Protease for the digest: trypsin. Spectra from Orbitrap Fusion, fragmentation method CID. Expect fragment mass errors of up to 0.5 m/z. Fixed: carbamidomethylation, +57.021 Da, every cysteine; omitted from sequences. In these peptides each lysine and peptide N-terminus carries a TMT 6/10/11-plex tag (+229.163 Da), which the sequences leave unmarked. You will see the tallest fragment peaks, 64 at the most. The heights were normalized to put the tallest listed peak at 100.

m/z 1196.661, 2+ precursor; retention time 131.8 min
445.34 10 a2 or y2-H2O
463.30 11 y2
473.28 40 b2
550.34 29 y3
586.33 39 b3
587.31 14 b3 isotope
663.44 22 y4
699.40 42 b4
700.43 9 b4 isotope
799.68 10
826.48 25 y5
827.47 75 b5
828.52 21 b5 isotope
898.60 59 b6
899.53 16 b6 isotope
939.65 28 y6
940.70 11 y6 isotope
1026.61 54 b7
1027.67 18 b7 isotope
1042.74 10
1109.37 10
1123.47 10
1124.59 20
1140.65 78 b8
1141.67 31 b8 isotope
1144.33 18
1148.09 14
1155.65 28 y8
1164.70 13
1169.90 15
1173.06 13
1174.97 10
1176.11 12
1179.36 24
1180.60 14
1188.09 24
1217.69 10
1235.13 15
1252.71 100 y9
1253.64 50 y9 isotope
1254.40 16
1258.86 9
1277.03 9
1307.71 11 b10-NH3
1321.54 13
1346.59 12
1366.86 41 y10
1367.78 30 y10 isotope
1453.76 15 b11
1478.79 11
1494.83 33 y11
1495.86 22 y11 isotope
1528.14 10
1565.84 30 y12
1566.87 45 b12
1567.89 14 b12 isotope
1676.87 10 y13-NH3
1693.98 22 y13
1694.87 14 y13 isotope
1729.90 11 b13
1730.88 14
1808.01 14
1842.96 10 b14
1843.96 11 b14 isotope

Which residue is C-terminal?
Lysine (K)

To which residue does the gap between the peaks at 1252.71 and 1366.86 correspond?
That is a gap of 114.15, so it matches asparagine (N) (residue mass 114.04).

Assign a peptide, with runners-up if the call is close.
NELLQAQNPSELYLSSK (confidence 99%)